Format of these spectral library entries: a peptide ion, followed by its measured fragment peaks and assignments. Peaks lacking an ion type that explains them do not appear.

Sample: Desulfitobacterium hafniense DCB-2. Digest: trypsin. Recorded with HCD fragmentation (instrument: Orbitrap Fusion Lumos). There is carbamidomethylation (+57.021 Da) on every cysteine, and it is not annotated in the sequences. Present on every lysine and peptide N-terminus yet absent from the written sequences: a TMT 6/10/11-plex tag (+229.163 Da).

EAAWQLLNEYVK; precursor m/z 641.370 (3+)
peak 136.077 206 (imm(Y))
peak 159.093 368 (imm(W))
peak 230.172 760 (cleaved tag)
peak 359.215 168 (b1)
peak 376.279 993 (y1)
peak 430.255 185 (b2)
peak 475.348 800 (y2)
peak 501.292 893 (b3)
peak 545.336 155 (y7-H2O 2+)
peak 638.414 366 (y3)
peak 687.372 429 (b4)
peak 815.432 1000 (b5)
peak 881.502 186 (y5)
peak 928.518 245 (b6)
Confidence: almost certain, 99%

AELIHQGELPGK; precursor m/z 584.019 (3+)
peak 101.072 47 (imm(Q))
peak 110.072 640 (imm(H))
peak 186.089 36 (internal-QG)
peak 230.172 265 (cleaved tag)
peak 265.681 88 (y3 2+)
peak 266.127 86 (internal-HQ)
peak 297.122 36 (internal-QGE-H2O)
peak 301.210 43 (b1)
peak 315.132 107 (internal-QGE)
peak 376.279 269 (y1)
peak 397.245 145 (b5 2+)
peak 402.259 36 (a2)
peak 430.254 312 (b2)
peak 433.301 284 (y2)
peak 461.275 129 (b6 2+)
peak 489.786 132 (b7 2+)
peak 515.344 100 (a3)
peak 530.355 1000 (y3)
peak 543.339 672 (b3)
peak 545.795 58 (b8-NH3 2+)
peak 554.308 161 (b8 2+)
peak 578.340 114 (p-NH3 3+)
peak 628.429 95 (a4)
peak 643.439 157 (y4)
peak 656.424 796 (b4)
peak 765.489 50 (a5)
peak 793.483 165 (b5)
peak 829.505 170 (y6)
peak 957.564 38 (y7)
Confidence: almost certain, 99%